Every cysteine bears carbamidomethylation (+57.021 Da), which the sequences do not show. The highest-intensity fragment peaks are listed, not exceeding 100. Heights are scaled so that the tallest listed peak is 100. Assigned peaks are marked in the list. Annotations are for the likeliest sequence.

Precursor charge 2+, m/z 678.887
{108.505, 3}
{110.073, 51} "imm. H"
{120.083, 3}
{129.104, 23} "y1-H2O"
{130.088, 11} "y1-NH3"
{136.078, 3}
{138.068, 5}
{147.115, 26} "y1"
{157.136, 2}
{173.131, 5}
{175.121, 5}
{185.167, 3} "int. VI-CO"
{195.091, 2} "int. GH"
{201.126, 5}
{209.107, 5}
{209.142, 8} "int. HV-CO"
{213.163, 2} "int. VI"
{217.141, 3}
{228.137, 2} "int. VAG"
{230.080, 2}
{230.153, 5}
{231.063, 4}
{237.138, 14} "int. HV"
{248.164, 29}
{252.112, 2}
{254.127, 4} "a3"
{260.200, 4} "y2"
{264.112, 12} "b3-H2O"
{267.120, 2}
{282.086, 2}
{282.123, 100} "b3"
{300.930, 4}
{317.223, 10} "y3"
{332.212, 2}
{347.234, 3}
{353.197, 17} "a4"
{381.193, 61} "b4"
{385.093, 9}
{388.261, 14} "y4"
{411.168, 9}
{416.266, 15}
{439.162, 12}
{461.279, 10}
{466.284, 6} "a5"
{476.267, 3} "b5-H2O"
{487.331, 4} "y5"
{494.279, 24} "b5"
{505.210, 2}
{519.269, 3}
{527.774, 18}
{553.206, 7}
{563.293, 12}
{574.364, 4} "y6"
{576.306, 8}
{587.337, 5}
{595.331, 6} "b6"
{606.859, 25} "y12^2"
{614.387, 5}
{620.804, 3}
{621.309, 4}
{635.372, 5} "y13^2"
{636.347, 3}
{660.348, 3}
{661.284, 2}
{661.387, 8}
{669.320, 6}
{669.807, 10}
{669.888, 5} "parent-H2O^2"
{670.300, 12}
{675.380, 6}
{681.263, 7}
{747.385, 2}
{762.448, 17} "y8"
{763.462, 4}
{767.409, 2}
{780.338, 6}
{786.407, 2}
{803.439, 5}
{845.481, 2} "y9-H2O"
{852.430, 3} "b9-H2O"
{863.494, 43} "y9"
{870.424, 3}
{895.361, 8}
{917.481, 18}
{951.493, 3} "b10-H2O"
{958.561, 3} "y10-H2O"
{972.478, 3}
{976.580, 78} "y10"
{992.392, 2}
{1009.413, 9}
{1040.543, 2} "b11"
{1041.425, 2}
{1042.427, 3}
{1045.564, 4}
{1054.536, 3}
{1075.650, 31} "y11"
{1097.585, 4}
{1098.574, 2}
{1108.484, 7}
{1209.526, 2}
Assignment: SGHVITTSSVAGLK
Confidence in the match: 0.99
Mods: none; Formula: C58H101N17O20; Backbone bonds with an ion: 12 of 13; Taxon: Carnobacterium divergens; Order not fixed by the main ion series: T7-S8

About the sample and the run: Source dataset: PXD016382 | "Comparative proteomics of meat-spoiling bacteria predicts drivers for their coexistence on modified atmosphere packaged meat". Recorded for this sample: material: bacterial cells; medium: meat simulation medium; time: exponential growth phase. Protease for the digest: trypsin. For these measurements the instrument was Q Exactive HF-X and fragmentation was done by HCD.